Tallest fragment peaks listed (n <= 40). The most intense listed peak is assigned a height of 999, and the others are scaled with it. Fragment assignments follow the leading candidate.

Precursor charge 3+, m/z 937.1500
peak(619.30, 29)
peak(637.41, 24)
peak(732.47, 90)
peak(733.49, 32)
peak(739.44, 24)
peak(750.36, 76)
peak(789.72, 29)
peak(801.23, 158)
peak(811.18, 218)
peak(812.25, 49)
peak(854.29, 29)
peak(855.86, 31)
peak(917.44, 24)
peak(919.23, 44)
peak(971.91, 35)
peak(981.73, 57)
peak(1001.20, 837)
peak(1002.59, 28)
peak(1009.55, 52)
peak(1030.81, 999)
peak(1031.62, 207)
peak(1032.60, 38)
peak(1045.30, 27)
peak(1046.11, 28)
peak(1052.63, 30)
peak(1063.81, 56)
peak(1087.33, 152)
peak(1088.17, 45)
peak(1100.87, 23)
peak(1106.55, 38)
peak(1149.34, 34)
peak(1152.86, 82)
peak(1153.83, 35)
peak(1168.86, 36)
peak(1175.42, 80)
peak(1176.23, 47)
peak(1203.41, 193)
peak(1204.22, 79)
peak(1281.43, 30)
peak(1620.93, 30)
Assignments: 981.73 y9+, 1052.63 y10+ +A, 789.72 y16++, 1030.81 y21++, 1087.33 y22++ +I, 1152.86 y23++ +M, 1203.41 y24++ +T, 1281.43 y26++ +GV, 637.41 b6+, 750.36 b7+ +I, 619.30 b6-H2O+, 732.47 b7-H2O+ or y15-NH3++
Sequences that fit:
#1 FTGVTMIPVSAKPGGQADAPPLGVDDLR (0.90)
Mods: none
Formula: C124H201N33O39S
Calculated monoisotopic mass: 2808.4480 Da
Error: -7.1 ppm
Backbone bonds with an ion: 8 of 27
Species: Chlamydomonas reinhardtii
Neutral mass: 2808.428 Da
Order not fixed by the main ion series: F1-T2, G3-V4, P8-K12, P13-D18, P20-R28

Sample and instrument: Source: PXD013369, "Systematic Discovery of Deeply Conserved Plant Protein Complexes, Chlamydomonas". The sample was prepared from Chlamydomonas reinhardtii. Digestion was done with trypsin. The fragment scans are low resolution (about ±0.5 m/z).